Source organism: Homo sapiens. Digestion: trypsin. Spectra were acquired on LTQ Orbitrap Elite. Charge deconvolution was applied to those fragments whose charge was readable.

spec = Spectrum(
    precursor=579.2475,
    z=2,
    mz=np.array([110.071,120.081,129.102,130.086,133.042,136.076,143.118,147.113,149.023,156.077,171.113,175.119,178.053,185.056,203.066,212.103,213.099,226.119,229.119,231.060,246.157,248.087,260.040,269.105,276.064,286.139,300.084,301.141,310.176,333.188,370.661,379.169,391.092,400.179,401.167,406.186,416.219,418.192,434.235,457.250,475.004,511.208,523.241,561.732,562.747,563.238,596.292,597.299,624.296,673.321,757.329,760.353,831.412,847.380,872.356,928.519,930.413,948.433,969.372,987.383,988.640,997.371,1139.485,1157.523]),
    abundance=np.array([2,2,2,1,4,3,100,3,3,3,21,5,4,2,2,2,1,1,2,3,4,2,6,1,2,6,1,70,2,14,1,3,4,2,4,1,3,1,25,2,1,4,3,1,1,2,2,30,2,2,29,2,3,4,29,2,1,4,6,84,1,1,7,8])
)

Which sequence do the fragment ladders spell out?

Precursor record: m/z 579.2475 | charge 2+ | neutral mass 1156.480 Da.

From the C-terminus, the y series, with water plus one proton (19.018) as its origin:
y1 175.119: +156.101 = R
y2 246.157: +71.038 = A
y3 333.188: +87.031 = S
y4 434.235: +101.047 = T
y5 597.299: +163.064 = Y
y6 757.329: +160.030 = C(+57.02)
y7 872.356: +115.027 = D
y8 987.383: +115.027 = D
Gap between the last y ion and the whole peptide (MH+): 170.10 = a gap that could be A + V, or G + L/I

Reading from the N-terminal end, the b series starts at a proton (1.007):
b2 171.113: +170.106 = a gap that could be A + V, or G + L/I
b3 286.139: +115.026 = D
b4 401.167: +115.028 = D

Together the steps give <gap 170.106>DDC[+57.0215]YTSAR, with each open stretch written as its mass.

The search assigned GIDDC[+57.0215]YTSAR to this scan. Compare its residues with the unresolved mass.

Gap 170.106 -> GI (170.106)
The peptide's calculated mass is 1156.482 Da.

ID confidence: 99%
Interpreted peaks: 143.118 (a2); 987.383 (y8); 597.299 (y5); 757.329 (y6); 872.356 (y7); 434.235 (y4); 171.113 (b2); 333.188 (y3); 969.372 (y8-18); 286.139 (b3); 175.119 (y1); 246.157 (y2); 391.092 (internal DDC[+57.0215]); 401.167 (b4); 133.042 (immonium C(cam)); 379.169 (y6^2+); 231.060 (internal DD); 136.076 (immonium Y); 203.066 (internal DD-28); 229.119 (internal ID); 276.064 (internal DC[+57.0215])